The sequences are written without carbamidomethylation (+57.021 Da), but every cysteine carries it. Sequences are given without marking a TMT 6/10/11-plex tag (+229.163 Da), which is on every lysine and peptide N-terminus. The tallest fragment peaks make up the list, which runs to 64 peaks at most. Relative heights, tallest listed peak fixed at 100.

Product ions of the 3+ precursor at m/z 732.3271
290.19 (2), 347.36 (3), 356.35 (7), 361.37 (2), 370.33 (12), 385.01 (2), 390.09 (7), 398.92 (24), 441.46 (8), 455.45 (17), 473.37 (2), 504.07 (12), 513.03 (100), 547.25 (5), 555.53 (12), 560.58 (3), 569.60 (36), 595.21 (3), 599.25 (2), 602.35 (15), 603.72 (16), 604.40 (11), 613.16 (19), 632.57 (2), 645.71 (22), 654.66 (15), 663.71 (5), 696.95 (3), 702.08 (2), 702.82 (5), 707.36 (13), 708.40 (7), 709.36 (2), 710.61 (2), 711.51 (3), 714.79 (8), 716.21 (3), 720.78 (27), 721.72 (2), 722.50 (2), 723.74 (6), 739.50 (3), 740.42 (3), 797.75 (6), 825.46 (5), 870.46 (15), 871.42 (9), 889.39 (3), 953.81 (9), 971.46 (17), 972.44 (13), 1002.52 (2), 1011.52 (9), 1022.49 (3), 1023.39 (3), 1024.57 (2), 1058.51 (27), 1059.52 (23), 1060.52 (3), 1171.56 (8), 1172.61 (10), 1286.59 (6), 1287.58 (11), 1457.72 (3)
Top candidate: CPDHGLDLSTYCQEDR (secure)
Chemical formula: C87[13C]4H140N25[15N]O33S2; Calculated monoisotopic mass: 2193.9622 Da; Share of listed intensity explained: 61%; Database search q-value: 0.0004; Species: Homo sapiens; Precursor neutral mass: 2193.959 Da; Stretches of unproven order: C1-D3, Q13-E14, D15-R16
Peak labels: 290.19: y2 | 370.33: b4^2+ | 398.92: b5^2+ | 455.45: b6^2+ | 513.03: b7^2+ | 547.25: y4 | 569.60: b8^2+ | 602.35: b3 | 613.16: b9^2+ | 654.66: b10-18^2+ | 707.36: y5 | 708.40: y5 13C | 739.50: b4 | 870.46: y6 | 871.42: y6 13C | 953.81: b14^2+ | 971.46: y7 | 972.44: y7 13C | 1024.57: b7 | 1058.51: y8 | 1059.52: y8 13C | 1171.56: y9 | 1286.59: y10

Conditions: Sample source (organism): Homo sapiens. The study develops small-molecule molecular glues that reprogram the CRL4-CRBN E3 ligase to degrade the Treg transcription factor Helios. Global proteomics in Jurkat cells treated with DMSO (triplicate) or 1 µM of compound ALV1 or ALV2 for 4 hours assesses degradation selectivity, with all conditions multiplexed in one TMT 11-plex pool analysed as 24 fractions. Experimental condition: run type: fraction series; strain: Jurkat; material: cells; health: T-cell acute lymphoblastic leukemia cell line; time: 4 hours; tmt channels: vehicle (DMSO) x3, ALV1 1 µM, ALV2 1 µM; fraction: 12. Enzyme: trypsin. Acquisition details: instrument Orbitrap Fusion Lumos, fragmentation CID. Low-resolution MS/MS; allow 0.5 m/z on fragment masses.